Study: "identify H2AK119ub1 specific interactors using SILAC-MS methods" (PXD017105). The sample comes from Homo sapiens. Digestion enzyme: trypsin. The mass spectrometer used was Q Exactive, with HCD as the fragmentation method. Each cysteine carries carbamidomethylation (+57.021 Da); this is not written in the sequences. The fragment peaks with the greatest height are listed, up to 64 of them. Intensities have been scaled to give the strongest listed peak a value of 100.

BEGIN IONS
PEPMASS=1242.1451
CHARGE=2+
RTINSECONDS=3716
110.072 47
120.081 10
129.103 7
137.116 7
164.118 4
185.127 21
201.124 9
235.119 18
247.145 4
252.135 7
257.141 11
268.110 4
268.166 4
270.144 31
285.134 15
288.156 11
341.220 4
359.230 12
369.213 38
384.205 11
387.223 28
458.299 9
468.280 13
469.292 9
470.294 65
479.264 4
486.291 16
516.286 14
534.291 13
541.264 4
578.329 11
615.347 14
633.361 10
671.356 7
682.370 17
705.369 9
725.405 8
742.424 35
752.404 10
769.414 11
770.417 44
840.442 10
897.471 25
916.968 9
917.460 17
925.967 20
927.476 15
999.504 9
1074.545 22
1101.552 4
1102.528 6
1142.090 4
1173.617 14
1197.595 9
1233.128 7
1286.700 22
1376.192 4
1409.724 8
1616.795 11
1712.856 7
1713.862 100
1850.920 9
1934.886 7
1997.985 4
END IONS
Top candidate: VTSVVFHPSQDLVFSASPDATIR[+10.0083]
Estimated confidence: 99%
Modifications: a heavy SILAC label on R23
Monoisotopic mass: 2482.2732 Da
Error: +1.0 ppm
Bond coverage: 16 of 22
Source protein: Pre-mRNA-processing factor 19 (PRPF19, Q9UMS4)
Protein positions: 267-289
Protein's organism: Homo sapiens
Neutral mass: 2482.276 Da
Assignments:
- 185.127: y1
- 470.294: y4
- 682.370: y6
- 769.414: y7
- 840.442: y8
- 927.476: y9
- 1074.545: y10
- 1173.617: y11
- 1286.700: y12
- 1616.795: y15
- 1713.862: y16
- 1850.920: y17
- 925.967: y17 2+
- 1997.985: y18
- 999.504: y18 2+
- 1142.090: y21 2+
- 201.124: b2
- 288.156: b3
- 387.223: b4
- 486.291: b5
- 633.361: b6
- 770.417: b7
- 1197.595: b11
- 1409.724: b13
- 705.369: b13 2+
- 916.968: y17-H2O 2+
- 917.460: y17-NH3 2+
- 270.144: b3-H2O
- 369.213: b4-H2O
- 468.280: b5-H2O
- 615.347: b6-H2O
- 752.404: b7-H2O
- 359.230: a4
- 458.299: a5
- 742.424: a7
- 1233.128: precursor-H2O 2+
- 235.119: HP internal
- 247.145: VF internal
- 257.141: FH-CO internal
- 285.134: FH internal
- 384.205: VFH internal
- 541.264: PSQDL internal
- 110.072: Imm-H
- 120.081: Imm-F